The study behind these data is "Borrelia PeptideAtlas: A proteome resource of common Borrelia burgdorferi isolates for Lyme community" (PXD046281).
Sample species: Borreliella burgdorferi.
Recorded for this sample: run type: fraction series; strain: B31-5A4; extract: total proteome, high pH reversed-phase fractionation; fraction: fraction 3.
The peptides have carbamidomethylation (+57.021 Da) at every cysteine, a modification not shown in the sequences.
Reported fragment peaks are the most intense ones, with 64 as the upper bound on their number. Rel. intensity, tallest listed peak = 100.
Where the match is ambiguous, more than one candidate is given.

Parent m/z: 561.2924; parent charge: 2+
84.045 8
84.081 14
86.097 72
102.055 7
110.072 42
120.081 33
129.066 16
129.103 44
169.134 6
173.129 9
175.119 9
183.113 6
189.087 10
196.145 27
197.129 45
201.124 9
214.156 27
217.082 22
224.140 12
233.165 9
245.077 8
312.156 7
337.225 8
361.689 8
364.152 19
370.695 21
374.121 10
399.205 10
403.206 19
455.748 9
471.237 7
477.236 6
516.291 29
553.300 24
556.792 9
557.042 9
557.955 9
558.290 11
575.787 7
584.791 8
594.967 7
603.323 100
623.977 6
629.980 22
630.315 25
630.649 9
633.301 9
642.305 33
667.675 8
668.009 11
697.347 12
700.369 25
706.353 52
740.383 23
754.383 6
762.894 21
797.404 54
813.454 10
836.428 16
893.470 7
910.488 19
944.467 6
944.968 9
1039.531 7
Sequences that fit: no reliable match